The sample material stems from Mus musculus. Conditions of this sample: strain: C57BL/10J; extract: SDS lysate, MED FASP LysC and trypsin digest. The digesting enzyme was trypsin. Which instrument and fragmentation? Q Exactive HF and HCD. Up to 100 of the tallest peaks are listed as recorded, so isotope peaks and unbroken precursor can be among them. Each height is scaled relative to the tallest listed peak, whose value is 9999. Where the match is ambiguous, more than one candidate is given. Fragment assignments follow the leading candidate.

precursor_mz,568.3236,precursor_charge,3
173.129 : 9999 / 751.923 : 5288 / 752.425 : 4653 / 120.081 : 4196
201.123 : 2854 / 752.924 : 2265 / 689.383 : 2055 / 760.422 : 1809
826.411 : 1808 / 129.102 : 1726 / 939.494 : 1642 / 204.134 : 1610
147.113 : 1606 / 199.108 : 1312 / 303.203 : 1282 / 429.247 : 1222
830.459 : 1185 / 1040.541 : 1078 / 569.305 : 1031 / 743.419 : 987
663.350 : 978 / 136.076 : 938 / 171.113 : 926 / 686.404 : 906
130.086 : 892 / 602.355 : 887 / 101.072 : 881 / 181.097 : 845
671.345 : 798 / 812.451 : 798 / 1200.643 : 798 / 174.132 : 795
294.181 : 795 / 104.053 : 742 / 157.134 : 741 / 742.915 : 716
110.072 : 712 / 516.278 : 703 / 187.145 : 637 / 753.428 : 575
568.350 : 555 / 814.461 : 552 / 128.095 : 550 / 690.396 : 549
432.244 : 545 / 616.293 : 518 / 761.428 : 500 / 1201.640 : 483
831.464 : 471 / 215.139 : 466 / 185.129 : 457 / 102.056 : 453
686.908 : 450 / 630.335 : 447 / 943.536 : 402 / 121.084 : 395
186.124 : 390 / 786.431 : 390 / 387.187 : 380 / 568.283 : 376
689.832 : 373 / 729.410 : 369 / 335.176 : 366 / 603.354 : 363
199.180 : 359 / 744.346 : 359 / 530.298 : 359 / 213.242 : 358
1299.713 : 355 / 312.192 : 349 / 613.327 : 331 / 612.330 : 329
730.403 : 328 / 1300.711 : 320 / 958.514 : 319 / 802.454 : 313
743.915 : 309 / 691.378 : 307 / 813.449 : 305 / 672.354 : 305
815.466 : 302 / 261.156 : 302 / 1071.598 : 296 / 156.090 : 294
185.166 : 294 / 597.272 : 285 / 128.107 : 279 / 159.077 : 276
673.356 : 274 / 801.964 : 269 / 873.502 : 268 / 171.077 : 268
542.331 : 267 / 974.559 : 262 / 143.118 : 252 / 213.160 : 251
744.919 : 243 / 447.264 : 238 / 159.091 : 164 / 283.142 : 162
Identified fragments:
102.056  imm(E)
104.053  imm(M)
129.102  y1-H2O
130.086  y1-NH3
143.118  GL-CO internal
147.113  y1
157.134  IA-CO internal
159.077  AS internal
171.113  GL internal
173.129  a2
174.132  a2 13C
185.129  IA internal
186.124  y2-H2O
187.145  TL-CO internal
201.123  b2
204.134  y2
215.139  TL internal
303.203  y3
387.187  SGLE internal
432.244  y4
602.355  y6
603.354  y6 13C
686.404  y14++
686.908  y14++ 13C
689.383  y7
729.410  b7
742.915  y15-H2O++
743.419  y15-NH3++
743.915  y15-NH3++ 13C
751.923  y15++
752.425  y15++ 13C
752.924  y15++ 13C2
753.428  y15++ 13C3
760.422  y8
761.428  y8 13C
812.451  b8-H2O
813.449  b8-H2O 13C
830.459  b8
831.464  b8 13C
873.502  y9
943.536  b9
974.559  y10
Peptide: TVMGRIATLASGLEVGK, 0.99
Molecular formula: C73H131N21O23S
Measured neutral mass: 1701.949 Da
Order not shown by the fragments: T1-V2, G4-A7, G12-L13